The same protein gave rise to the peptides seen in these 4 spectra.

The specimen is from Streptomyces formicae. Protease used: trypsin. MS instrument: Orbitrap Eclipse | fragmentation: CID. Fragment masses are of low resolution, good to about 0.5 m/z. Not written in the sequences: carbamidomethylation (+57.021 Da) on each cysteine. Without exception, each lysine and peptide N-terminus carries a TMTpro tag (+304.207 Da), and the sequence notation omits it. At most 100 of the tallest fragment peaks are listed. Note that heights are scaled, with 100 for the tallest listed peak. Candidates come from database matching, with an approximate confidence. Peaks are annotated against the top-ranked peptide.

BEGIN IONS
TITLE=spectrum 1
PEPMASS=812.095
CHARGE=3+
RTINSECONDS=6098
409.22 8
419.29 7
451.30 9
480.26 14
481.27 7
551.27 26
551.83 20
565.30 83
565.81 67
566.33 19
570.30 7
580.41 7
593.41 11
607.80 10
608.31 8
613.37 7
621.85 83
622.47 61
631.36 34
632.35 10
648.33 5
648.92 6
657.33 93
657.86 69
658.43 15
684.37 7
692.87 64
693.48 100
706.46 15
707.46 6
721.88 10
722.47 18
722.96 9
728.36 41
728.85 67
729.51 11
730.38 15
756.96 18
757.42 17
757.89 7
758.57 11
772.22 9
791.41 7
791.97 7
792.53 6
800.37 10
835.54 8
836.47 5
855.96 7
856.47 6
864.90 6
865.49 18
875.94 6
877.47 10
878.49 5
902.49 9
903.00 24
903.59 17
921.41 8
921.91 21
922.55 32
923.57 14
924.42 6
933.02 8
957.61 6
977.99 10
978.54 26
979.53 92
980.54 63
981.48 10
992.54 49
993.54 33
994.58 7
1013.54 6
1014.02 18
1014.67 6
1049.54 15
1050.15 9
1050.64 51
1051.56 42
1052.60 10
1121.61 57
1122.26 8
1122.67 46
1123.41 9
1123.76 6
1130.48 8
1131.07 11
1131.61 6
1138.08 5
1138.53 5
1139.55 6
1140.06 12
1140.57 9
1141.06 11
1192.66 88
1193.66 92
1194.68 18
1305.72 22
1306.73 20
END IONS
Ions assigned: {"y3": 409.22, "y4": 480.26, "y5": 593.41, "y6": 706.46, "y7": 835.54, "y8": 922.55, "y9": 979.53, "y10": 1050.64, "y11": 1121.61, "y12": 1192.66, "y13": 1305.72, "y14++": 721.88, "y17++": 902.49, "b1": 419.29, "b3": 631.36, "b4": 730.38, "b5": 877.47, "b6": 992.54, "b7++": 565.30, "b8++": 621.85, "b9++": 657.33, "b10++": 692.87, "b11++": 728.85, "b12++": 756.96, "b13++": 800.37, "b14++": 864.90, "b15++": 921.41, "b16++": 977.99, "b17++": 1014.02, "b18++": 1049.54, "b19++": 1131.07, "b3-H2O": 613.37, "b13-H2O++": 791.41, "b14-H2O++": 855.96, "b3 isotope": 632.35, "y6 isotope": 707.46, "y7 isotope": 836.47, "b5 isotope": 878.49, "y8 isotope": 923.57, "y9 isotope": 980.54, "b6 isotope": 993.54, "y10 isotope": 1051.56, "y13 isotope": 1306.73}
Candidates:
* NPDVFDHLAAAGSELLAAYR | high

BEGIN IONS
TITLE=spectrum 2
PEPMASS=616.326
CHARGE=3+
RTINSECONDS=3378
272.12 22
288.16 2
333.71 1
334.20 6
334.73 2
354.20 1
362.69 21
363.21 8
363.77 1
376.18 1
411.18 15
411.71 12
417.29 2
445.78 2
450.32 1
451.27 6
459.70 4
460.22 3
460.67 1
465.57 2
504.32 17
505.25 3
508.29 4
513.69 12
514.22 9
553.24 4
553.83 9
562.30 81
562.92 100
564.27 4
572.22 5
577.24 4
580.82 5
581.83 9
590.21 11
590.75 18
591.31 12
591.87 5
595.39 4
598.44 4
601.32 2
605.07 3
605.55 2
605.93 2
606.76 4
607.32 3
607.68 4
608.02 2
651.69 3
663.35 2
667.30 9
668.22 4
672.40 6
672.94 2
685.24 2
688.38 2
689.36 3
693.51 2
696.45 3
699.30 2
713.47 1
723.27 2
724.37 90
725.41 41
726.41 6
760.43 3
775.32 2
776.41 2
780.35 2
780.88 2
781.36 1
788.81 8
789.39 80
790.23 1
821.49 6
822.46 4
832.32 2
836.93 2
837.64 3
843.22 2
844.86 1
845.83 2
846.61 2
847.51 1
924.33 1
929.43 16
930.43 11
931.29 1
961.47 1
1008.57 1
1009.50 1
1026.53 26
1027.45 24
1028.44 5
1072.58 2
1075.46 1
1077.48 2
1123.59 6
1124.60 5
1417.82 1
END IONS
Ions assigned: {"y6": 688.38, "y7": 775.32, "y9": 929.43, "y10": 1026.53, "y10++": 513.69, "y11": 1123.59, "y11++": 562.30, "y12++": 590.75, "y13++": 672.40, "b2": 504.32, "b3": 667.30, "b4": 724.37, "b4++": 362.69, "b5": 821.49, "b5++": 411.18, "b7++": 508.29, "b8": 1072.58, "y12-H2O++": 581.83, "y13-H2O++": 663.35, "b10-H2O++": 606.76, "b2 isotope": 505.25, "b3 isotope": 668.22, "b4 isotope": 725.41, "b5 isotope": 822.46, "y9 isotope": 930.43, "y11 isotope": 1124.60}
Candidates:
* AQYGPPPGSAAEELR | high

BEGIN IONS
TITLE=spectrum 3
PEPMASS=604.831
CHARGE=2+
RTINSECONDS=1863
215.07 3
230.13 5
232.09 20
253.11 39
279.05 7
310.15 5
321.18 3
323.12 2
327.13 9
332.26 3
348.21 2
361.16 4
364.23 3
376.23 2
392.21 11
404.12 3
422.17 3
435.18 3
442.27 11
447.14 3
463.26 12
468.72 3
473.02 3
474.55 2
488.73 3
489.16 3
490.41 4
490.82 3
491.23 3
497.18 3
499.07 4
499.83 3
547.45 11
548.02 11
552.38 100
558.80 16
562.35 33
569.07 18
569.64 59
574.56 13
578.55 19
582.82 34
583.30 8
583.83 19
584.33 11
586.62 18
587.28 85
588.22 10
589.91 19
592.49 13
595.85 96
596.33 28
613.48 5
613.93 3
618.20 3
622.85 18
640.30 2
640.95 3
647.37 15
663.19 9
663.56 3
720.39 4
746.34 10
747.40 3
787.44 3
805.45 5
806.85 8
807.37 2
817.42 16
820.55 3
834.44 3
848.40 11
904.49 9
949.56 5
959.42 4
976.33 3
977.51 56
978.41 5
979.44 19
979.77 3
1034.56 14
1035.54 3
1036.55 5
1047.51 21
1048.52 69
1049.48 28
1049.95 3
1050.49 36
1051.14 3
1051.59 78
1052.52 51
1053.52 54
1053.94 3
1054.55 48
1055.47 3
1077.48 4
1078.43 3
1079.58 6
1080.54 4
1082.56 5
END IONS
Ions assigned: {"y2": 232.09, "y3": 361.16, "y4": 489.16, "y6": 647.37, "y7": 746.34, "y8": 817.42, "b1": 392.21, "b2": 463.26, "b3": 562.35, "b4": 663.19, "b5": 720.39, "b6": 848.40, "b7": 977.51, "b8": 1034.56, "y2-NH3": 215.07, "b7-H2O": 959.42, "a1": 364.23, "a2": 435.18, "precursor-H2O++": 595.85, "y7 isotope": 747.40, "b7 isotope": 978.41, "b8 isotope": 1035.54}
Candidates:
* SAVTGQEGR | high

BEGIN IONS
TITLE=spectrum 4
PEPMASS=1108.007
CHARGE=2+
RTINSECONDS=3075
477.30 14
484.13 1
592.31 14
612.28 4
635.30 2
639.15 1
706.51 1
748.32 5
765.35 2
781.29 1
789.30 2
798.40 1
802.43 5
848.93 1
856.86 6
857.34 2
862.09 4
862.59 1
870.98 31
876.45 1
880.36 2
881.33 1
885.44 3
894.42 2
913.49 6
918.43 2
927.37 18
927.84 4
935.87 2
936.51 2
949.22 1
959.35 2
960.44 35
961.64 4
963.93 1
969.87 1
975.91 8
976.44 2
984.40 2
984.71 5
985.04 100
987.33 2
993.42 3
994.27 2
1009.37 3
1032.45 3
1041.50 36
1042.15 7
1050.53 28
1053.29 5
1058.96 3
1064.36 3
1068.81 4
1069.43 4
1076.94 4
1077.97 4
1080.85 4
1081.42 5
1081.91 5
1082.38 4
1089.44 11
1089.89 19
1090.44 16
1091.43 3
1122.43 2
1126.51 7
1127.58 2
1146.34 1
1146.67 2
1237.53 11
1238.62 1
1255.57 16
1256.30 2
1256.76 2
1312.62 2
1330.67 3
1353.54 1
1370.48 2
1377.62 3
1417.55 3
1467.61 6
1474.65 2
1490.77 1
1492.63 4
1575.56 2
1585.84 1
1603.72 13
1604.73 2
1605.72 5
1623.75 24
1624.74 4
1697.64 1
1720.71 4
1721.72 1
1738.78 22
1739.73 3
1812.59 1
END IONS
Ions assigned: {"y5": 612.28, "y7": 798.40, "y8": 885.44, "y10": 1069.43, "y11": 1126.51, "y12": 1255.57, "y14": 1467.61, "y15": 1623.75, "y16": 1738.78, "b2": 477.30, "b3": 592.31, "b4": 748.32, "b6": 960.44, "b7": 1089.44, "b10": 1330.67, "b11": 1417.55, "b12": 1474.65, "b13": 1603.72, "b14++": 870.98, "b16++": 985.04, "b17++": 1041.50, "y12-H2O": 1237.53, "y15-H2O": 1605.72, "y16-H2O": 1720.71, "b16-H2O++": 975.91, "y17++ or b15++": 927.37, "b6 isotope": 961.64, "y11 isotope": 1127.58, "y12-H2O isotope": 1238.62, "b13 isotope": 1604.73, "y15 isotope": 1624.74, "y16 isotope": 1739.73}
Candidates:
* GDDRPDEGPSSGEHIDLD | high

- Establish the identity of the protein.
  DUF5304 domain-containing protein (KY5_2112c, A0A291Q5Q9).

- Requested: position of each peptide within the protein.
  AQYGPPPGSAAEELR (34-48), NPDVFDHLAAAGSELLAAYR (96-115), SAVTGQEGR (116-124), GDDRPDEGPSSGEHIDLD (142-159).

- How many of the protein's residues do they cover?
  Of the 159 residues in the protein, the peptides cover 62, or 39%.